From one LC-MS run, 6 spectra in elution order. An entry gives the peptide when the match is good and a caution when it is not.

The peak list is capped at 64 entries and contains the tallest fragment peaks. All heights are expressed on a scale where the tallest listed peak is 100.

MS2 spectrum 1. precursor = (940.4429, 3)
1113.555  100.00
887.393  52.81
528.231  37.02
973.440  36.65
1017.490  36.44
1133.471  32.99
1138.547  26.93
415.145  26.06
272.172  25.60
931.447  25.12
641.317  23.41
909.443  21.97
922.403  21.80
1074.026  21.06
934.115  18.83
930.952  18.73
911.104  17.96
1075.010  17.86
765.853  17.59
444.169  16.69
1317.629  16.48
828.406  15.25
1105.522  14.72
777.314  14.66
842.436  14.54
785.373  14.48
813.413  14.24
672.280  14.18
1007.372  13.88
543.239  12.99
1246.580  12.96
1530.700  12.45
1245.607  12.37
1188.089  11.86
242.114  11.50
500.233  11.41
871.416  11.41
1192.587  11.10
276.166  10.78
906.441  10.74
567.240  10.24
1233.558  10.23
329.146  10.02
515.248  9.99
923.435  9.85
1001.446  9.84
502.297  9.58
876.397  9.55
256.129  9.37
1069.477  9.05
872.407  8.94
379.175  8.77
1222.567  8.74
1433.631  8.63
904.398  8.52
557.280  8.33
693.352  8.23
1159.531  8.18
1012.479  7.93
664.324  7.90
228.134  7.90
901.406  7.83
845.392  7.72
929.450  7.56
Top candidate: SPGSDVELSETTTESK(+58.01)PSSPQDLVDR
Confidence: moderate, 70%
Lower-ranked matches: -
Precursor neutral mass: 2818.307 Da
Fragment assignments: b3+ (242.114) | b4+ (329.146) | b5+ (444.169) | y9-NH3++ (500.233) | y4+ (502.297) | a6+ (515.248) | b6+ (543.239) | y10++ (557.280) | y11-H2O++ (641.317) | b7+ (672.280) | b8+ (785.373) | y7+ (842.436) | b9+ (872.407) | y8+ (929.450) | b10+ (1001.446) | y10+ (1113.555) | b22++ (1159.531) | b14+ (1433.631)

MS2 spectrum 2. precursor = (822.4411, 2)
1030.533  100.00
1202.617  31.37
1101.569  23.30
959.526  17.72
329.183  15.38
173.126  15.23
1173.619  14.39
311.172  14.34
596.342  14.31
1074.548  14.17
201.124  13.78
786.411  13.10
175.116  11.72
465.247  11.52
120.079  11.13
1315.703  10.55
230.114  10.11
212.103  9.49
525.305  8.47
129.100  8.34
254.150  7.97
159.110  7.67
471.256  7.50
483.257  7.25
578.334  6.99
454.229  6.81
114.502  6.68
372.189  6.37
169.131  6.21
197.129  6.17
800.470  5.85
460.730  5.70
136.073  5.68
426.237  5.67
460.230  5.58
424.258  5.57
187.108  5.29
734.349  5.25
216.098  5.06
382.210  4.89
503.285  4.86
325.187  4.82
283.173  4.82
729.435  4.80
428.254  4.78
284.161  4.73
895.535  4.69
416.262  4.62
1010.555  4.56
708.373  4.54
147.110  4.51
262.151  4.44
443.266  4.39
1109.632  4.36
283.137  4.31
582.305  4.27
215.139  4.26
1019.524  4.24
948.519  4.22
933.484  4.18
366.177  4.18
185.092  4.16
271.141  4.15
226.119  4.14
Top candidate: GATVLTAPFPLGAEGSR
Confidence: strong, 90%
Lower-ranked matches: -
Share of listed intensity explained: 52% | Precursor neutral mass: 1642.868 Da
Fragment assignments: F immonium (120.079) | y1+ (175.116) | internal LT-H2O (197.129) | internal TV (201.124) | b3-H2O+ (212.103) | internal LT (215.139) | b3+ (230.114) | y2+ (262.151) | b4-H2O+ (311.172) | b4+ (329.183) | b5-H2O+ (424.258) | b6-H2O+ (525.305) | b7-H2O+ (596.342) | y8+ (786.411) | y9+ (933.484) | y10+ (1030.533) | y11+ (1101.569) | y12+ (1202.617) | y13+ (1315.703)

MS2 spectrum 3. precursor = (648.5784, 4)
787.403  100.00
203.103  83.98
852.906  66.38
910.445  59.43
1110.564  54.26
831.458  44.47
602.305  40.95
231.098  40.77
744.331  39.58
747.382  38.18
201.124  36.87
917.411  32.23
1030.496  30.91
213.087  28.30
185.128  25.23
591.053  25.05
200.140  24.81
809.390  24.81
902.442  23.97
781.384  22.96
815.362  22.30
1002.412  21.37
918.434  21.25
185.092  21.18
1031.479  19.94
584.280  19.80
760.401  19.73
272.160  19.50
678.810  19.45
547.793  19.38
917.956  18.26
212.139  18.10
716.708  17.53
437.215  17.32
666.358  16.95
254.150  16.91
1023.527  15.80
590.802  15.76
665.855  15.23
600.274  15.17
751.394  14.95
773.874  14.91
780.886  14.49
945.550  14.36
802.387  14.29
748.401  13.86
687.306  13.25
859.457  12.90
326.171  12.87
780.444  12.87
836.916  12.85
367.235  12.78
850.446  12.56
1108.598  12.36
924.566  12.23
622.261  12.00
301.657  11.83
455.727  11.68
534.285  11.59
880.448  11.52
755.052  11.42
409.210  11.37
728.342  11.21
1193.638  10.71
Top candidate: TEPDLTVKPDDVLHLDAEPSGWR picked at isotope +1
Confidence: strong, 90%
Lower-ranked matches: -
Share of listed intensity explained: 34% | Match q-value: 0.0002 | Precursor neutral mass: 2590.284 Da (M+1 peak)
Fragment assignments: a2+ (203.103) | b2-H2O+ (213.087) | b2+ (231.098) | y5++ (301.657) | internal PDL (326.171) | internal HLDA (437.215) | y10++ (584.280) | y21++++ (590.802) | y21++++ 13C (591.053) | y5+ (602.305) | y19+++ (716.708) | y20+++ (755.052) | y21+++ (787.403) | y7+ (802.387) | y8+ (917.411) | y16++ (917.956) | y9+ (1030.496)

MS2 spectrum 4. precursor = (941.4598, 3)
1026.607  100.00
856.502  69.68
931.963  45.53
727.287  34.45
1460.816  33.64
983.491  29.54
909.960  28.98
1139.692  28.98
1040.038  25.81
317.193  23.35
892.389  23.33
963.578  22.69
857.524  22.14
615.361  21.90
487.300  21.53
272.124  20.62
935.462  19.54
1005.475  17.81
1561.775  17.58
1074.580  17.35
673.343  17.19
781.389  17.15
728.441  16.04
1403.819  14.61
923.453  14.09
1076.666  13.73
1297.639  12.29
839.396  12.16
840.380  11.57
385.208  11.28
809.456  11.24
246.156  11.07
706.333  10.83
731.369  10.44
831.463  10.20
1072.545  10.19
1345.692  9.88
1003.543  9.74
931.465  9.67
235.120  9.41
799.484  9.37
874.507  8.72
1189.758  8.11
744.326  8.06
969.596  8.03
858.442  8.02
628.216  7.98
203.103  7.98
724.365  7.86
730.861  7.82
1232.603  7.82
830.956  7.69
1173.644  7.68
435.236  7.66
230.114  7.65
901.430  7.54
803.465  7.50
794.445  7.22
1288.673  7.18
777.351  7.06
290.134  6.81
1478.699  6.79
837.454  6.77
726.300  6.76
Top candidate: QTGEDNVLFGTVTN(+0.98)GDVAEAIQDATKK
Confidence: very strong, 98%
Lower-ranked matches: -
Share of listed intensity explained: 42% | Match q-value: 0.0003 | Precursor neutral mass: 2821.358 Da
Fragment assignments: b2+ (230.114) | internal GDV (272.124) | internal AEAI (385.208) | b6-NH3+ (628.216) | y13++ (673.343) | b7-H2O+ (726.300) | b7-NH3+ (727.287) | y14++ (730.861) | y14++ 13C (731.369) | b7+ (744.326) | y15++ (781.389) | y7+ (803.465) | b8-H2O+ (839.396) | b8-NH3+ (840.380) | y8-H2O+ (856.502) | y8+ (874.507) | y18-NH3++ (901.430) | y18++ (909.960) | precursor-H2O+++ (935.462) | y19++ (983.491) | y9+ (1003.543) | y20++ (1040.038) | y10+ (1074.580) | y11+ (1173.644) | y12+ (1288.673) | y13+ (1345.692) | y15+ (1561.775)

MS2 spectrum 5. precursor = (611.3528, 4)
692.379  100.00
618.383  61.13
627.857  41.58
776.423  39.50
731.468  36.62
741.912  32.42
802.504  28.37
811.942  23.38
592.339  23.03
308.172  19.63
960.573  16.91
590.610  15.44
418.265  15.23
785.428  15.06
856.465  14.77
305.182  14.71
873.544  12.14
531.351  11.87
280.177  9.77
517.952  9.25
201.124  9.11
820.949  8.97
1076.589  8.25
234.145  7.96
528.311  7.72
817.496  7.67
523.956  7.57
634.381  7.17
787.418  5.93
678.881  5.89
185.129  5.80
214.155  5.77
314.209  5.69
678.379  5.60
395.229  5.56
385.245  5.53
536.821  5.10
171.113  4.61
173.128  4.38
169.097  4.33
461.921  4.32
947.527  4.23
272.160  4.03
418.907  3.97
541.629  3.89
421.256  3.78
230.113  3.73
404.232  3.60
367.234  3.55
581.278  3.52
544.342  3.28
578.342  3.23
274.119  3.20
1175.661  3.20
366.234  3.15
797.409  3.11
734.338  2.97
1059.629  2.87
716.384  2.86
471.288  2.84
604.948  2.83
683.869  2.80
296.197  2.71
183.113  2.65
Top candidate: H(+57.02)LLGRPPINQAEVSAAISLIASK
Confidence: weak, 45%
Lower-ranked matches: (+57.02)-HLLGRPPINQAEVSAAISLIASK [very weak, 25%]
The doubt is over which residue is modified.
Precursor neutral mass: 2441.382 Da
Fragment assignments (best match): internal LG (171.113) | internal AI (185.129) | y4-NH3++ (201.124) | internal SAA (230.113) | y2+ (234.145) | internal AIS (272.160) | a2+ (280.177) | internal ISL-H2O (296.197) | y3+ (305.182) | b2+ (308.172) | internal ISL (314.209) | y7++ (366.234) | internal AISL (385.245) | b10+++ (395.229) | y4+ (418.265) | b11+++ (418.907) | b3+ (421.256) | b12+++ (461.921) | b8++ (471.288) | b14+++ (523.956) | b9++ (528.311) | y5+ (531.351) | b10++ (592.339) | y6+ (618.383) | b11++ (627.857) | b5+ (634.381) | b12-NH3++ (683.869) | b12++ (692.379) | y7+ (731.468) | b13++ (741.912) | b14-H2O++ (776.423) | b14++ (785.428) | y8+ (802.504) | b15-H2O++ (811.942) | b15++ (820.949) | b16++ (856.465) | y9+ (873.544) | b18-H2O++ (947.527) | y10+ (960.573)

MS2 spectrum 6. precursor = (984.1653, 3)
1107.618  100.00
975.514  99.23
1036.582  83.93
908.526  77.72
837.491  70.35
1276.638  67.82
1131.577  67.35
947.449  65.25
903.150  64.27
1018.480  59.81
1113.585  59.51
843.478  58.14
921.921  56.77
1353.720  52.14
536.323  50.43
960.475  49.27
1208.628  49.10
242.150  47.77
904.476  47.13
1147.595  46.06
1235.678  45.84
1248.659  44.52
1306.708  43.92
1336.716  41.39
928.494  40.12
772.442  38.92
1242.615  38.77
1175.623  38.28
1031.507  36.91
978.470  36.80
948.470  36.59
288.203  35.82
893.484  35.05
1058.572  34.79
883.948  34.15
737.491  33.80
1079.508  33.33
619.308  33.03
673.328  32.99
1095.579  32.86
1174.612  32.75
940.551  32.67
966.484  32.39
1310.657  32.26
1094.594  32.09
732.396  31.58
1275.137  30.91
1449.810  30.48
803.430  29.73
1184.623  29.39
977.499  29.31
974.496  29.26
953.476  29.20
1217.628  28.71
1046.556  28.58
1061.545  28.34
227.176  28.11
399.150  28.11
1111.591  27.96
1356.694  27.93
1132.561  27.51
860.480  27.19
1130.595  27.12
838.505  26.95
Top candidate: QLSGILTGDLDPDEGMAQAQASTITLFR picked at isotope +2
Confidence: strong, 90%
Lower-ranked matches: -
Share of listed intensity explained: 26% | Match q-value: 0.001 | Precursor neutral mass: 2949.474 Da (M+2 peak)
Fragment assignments: b2+ (242.150) | internal PDEG (399.150) | y4+ (536.323) | y7+ (837.491) | y8+ (908.526) | precursor-H2O+++ (977.499) | y9+ (1036.582) | b11-H2O+ (1095.579) | y10+ (1107.618) | b11+ (1113.585) | y11+ (1235.678) | y12+ (1306.708) | y25++ (1310.657)

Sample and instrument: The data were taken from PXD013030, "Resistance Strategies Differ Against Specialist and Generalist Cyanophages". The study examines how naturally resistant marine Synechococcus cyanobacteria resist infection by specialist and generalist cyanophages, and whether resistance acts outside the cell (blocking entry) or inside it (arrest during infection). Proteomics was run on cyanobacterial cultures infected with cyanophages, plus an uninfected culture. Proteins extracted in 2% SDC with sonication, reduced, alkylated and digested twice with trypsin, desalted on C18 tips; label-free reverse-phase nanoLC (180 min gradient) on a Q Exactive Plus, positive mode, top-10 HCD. Sample conditions: organism: Synechococcus; treatment: cyanophage infection. Protease: trypsin. Fragment ions were generated by HCD.